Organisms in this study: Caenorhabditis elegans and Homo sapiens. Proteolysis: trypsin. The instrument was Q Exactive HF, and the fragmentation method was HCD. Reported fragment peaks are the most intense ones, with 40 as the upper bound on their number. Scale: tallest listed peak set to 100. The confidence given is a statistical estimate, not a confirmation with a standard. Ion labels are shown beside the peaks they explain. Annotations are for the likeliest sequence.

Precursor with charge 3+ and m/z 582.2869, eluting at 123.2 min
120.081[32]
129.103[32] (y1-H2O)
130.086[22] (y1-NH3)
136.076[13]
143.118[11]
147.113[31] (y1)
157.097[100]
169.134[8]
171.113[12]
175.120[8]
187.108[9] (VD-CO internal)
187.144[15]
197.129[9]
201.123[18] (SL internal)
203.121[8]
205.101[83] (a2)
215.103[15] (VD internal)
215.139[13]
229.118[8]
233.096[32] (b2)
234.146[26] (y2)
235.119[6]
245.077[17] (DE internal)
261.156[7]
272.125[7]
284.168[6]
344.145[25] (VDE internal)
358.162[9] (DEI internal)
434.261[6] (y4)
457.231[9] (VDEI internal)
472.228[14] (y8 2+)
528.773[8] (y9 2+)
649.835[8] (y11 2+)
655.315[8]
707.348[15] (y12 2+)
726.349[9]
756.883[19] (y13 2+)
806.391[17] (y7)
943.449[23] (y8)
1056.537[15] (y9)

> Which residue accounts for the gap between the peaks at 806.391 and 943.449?
Gap of 137.058 observed, consistent with residue mass 137.059 for histidine (H).

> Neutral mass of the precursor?
It is 1743.839 Da, since (m/z − 1.00728) × 3 gives that value.

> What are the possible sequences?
{"TMVDEILHNEESLSK": "99%"}

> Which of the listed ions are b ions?
b2.

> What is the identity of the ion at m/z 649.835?
The ion at m/z 649.835 is y11 2+, corresponding to the last 11 residues (EILHNEESLSK), charge 2+.